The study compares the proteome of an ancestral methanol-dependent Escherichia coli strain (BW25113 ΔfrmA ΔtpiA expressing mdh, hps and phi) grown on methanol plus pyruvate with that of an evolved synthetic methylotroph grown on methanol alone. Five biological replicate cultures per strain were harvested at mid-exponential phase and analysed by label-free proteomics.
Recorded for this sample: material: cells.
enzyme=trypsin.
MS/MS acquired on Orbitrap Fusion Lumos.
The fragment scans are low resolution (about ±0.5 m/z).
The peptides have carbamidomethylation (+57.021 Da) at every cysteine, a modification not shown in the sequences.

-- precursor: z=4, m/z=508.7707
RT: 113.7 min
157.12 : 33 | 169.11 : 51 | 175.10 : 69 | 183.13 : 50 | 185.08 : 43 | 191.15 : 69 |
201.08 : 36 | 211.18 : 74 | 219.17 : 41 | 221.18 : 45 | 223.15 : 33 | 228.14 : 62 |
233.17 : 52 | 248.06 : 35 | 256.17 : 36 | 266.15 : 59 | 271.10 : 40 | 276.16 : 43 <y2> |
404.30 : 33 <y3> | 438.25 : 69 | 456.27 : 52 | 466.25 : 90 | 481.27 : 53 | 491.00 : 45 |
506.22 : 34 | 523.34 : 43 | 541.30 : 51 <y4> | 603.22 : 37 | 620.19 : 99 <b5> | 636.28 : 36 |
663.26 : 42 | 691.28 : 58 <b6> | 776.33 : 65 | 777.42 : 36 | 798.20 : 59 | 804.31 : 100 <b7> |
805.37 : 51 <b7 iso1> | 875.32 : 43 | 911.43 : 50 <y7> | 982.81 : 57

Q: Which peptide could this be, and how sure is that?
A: ANYRDALVAFLEQHKEK
Estimated confidence: 0.98
Could also be: none

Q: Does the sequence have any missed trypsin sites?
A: The sequence shows 2: after R4 and K15.